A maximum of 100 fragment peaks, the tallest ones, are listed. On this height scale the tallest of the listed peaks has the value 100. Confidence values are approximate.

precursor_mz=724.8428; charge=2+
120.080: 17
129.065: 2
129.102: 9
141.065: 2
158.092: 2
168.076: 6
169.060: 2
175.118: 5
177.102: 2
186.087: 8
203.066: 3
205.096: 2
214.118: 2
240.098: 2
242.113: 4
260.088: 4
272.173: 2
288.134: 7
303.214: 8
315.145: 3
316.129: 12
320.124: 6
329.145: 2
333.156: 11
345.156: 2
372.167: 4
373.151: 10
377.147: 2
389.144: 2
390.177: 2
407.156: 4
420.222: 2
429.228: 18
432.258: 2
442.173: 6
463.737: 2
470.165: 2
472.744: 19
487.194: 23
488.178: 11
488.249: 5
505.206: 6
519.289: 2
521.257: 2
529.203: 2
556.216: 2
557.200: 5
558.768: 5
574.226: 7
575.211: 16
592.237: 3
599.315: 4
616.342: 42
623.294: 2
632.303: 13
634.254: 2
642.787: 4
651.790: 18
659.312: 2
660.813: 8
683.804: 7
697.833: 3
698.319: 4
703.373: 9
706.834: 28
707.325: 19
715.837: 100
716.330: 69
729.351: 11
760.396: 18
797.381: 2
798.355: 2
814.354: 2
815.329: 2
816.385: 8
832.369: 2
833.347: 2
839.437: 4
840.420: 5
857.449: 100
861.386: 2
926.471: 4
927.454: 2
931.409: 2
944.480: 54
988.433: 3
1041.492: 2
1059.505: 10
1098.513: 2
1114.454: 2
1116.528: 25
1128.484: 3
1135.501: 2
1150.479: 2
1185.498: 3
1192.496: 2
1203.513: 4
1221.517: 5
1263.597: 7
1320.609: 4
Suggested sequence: QGFGDSPGSPSERK (0.99)
Modifications: none | Formula: C60H93N19O23 | Monoisotopic mass: 1447.6692 Da | Mass error: +1.3 ppm | Intensity explained: 82% | Backbone bonds with an ion: 13 of 13 | Protein: Protein TIC 40, chloroplastic (KIW84_054168, A0A9D4WSE0) | Position in protein: 270-283 | Protein's organism: Pisum sativum | Observed mass: 1447.671 Da
Ion assignments:
- 120.080: imm. F
- 129.102: y1-H2O
- 158.092: a2
- 168.076: b2-H2O
- 169.060: b2-NH3
- 177.102: GF-CO internal
- 186.087: b2
- 203.066: DS internal
- 205.096: GF internal
- 242.113: SPG internal
- 260.088: GDS internal
- 303.214: y2
- 315.145: b3-H2O
- 316.129: b3-NH3
- 320.124: FGD internal
- 329.145: SPGS internal
- 333.156: b3
- 372.167: b4-H2O
- 373.151: b4-NH3
- 377.147: GFGD internal
- 390.177: b4
- 407.156: FGDS internal
- 420.222: y8-H2O 2+
- 429.228: y8 2+
- 432.258: y3
- 463.737: y9-H2O 2+
- 472.744: y9 2+
- 487.194: b5-H2O
- 488.178: b5-NH3
- 505.206: b5
- 519.289: y4
- 521.257: y10-H2O 2+
- 558.768: y11 2+
- 574.226: b6-H2O
- 575.211: b6-NH3
- 592.237: b6
- 599.315: y5-NH3
- 616.342: y5
- 623.294: y12-H2O 2+
- 632.303: y12 2+
- 642.787: b13-H2O 2+
- 651.790: b13 2+
- 660.813: y13 2+
- 703.373: y6
- 715.837: prec-H2O 2+
- 716.330: prec-NH3 2+
- 760.396: y7
- 815.329: b9-H2O
- 833.347: b9
- 839.437: y8-H2O
- 840.420: y8-NH3
- 857.449: y8
- 926.471: y9-H2O
- 927.454: y9-NH3
- 944.480: y9
- 1041.492: y10-H2O
- 1059.505: y10
- 1098.513: y11-H2O
- 1116.528: y11
- 1263.597: y12
- 1320.609: y13

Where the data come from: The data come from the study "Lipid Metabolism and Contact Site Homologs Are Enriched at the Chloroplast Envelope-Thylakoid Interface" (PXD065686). The sample under study is from Lathyrus oleraceus. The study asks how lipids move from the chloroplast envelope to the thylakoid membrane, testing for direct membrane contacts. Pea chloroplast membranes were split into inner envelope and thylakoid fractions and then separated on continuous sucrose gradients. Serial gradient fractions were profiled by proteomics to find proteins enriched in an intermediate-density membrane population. Sample conditions: material: chloroplast membrane fraction; extract: sucrose gradient membrane fraction, in-gel tryptic digest. The digesting enzyme was trypsin. Measured on Orbitrap Eclipse.